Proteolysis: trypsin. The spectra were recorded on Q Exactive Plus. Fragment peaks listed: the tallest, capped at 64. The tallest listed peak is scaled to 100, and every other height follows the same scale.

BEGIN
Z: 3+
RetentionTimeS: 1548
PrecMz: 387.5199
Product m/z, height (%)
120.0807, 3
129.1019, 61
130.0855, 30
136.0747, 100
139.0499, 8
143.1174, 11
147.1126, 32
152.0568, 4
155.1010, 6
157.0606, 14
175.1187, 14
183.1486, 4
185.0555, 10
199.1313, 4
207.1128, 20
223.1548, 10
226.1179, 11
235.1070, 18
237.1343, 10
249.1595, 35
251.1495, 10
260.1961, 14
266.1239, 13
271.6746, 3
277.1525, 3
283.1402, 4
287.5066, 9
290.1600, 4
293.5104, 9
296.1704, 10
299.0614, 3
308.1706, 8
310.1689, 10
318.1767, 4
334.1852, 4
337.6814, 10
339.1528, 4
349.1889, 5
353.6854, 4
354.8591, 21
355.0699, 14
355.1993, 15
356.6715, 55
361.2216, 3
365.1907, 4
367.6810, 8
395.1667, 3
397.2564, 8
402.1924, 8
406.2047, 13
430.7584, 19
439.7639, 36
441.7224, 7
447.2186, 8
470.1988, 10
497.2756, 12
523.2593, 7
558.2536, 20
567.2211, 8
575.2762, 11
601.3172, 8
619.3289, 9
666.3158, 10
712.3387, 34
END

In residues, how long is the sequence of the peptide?
Residues: 9.

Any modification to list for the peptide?
Yes, the following: phosphorylation on S1.

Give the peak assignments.
- y1 +K, 147.1126
- y2 +I, 260.1961
- y3 +H, 397.2564
- y3^2, 199.1313
- y7^2, 439.7639
- y7^3, 293.5104
- y8^2 +D, 497.2756
- y1-H2O, 129.1019
- y1-NH3, 130.0855
- y7-H2O^2, 430.7584
- b2-H3PO4, 185.0555
- b4-H3PO4, 470.1988
- b6-H3PO4, 666.3158
- b7-H3PO4^2, 402.1924
- p-H3PO4^3, 354.8591
- int PVH, 334.1852

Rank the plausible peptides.
S[Phospho]DERPVHIK
Chance of being right: 0.99
Apparently also in the isolation window: LYAVHQEGNK (3+), giving b2 277.1525, y3 318.1767, y4 447.2186, y5 575.2762, y6 712.3387